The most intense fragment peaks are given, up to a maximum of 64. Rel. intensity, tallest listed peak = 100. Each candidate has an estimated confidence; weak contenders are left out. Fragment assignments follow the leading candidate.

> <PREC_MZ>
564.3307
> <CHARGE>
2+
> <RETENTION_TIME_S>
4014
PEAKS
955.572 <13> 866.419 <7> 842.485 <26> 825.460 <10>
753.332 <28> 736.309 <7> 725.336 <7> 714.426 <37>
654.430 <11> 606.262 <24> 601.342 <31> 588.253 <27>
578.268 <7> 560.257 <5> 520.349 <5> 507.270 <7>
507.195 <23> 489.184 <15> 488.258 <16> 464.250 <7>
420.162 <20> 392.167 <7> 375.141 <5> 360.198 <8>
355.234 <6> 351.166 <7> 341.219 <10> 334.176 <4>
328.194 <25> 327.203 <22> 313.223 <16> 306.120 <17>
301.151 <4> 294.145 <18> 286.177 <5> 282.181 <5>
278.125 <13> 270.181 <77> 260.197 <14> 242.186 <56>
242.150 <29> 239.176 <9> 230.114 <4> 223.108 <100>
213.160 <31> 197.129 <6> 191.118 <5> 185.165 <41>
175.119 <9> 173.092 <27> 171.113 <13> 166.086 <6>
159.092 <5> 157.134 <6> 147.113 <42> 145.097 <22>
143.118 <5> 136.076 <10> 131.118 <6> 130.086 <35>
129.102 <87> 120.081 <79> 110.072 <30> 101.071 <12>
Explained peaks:
mz,ion
175.119,y(1) +R
360.198,y(3) +AN
488.258,y(4) +Q
601.342,y(5) +L
714.426,y(6) +L
842.485,y(7) +Q
955.572,y(8) +L
173.092,b(2) +TA
286.177,b(3) +L
825.460,y(7)-NH3
145.097,a(2)
101.071,imm. Q
Best candidate: TALQLLQANR
P(correct): 99%
Other possibilities: nothing close
Elemental formula: C48H86N16O15 | Monoisotopic mass: 1126.6459 Da | Precursor error: +0.9 ppm | Matched intensity: 17% | Source protein: Synaptic vesicle membrane protein VAT-1 homolog (VAT1, Q99536) | Organism: Homo sapiens | Observed mass: 1126.647 Da | Cleavage: one end was not made by the enzyme

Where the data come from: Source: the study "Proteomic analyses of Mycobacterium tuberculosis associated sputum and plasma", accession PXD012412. The study covers Mycobacterium tuberculosis and Homo sapiens. Recorded for this sample: extract: FASP tryptic digest. Enzymatic digestion was performed using trypsin. Acquired on Q Exactive with HCD.